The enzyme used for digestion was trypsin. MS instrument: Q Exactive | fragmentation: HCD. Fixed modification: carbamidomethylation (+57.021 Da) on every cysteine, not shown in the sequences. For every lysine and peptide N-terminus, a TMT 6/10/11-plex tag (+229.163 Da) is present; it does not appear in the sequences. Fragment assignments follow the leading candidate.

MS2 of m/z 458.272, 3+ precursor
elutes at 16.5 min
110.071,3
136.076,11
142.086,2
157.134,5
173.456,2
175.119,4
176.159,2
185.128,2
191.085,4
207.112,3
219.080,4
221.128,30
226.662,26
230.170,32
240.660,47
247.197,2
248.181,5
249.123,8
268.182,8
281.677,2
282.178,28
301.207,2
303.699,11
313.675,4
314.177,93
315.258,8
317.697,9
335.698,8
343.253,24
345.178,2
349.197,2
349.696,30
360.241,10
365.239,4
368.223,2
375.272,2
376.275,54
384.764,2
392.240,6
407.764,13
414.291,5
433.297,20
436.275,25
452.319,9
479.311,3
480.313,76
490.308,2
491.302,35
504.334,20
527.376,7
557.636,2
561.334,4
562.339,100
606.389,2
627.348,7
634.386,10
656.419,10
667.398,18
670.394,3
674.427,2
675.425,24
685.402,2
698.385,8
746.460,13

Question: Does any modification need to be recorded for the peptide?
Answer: Reportable modification: yes; oxidation on M3.

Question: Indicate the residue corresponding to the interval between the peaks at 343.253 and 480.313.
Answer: Observed 137.060, residue mass 137.059, matched to histidine (H).

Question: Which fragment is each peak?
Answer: 376.275 (y1 +K); 491.302 (y2 +D); 562.339 (y3 +A); 281.677 (y3++); 675.425 (y4 +I); 746.460 (y5 +A); 343.253 (b1 +L); 480.313 (b2 +H); 240.660 (b2++); 627.348 (b3 +M[Oxidation]); 314.177 (b3++); 698.385 (b4 +A); 349.696 (b4++); 634.386 (b4-CH4SO); 315.258 (a1); 452.319 (a2); 670.394 (a4); 157.134 (AI-CO internal); 185.128 (AI internal); 191.085 (M[Oxidation]A-CO internal); 219.080 (M[Oxidation]A internal); 110.071 (imm(H)); 230.170 (intact tag)

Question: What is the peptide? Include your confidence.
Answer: LHM[Oxidation]AIADK [almost certain]

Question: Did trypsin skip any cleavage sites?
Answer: None present.

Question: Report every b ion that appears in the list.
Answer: b1, b2, b3 and b4.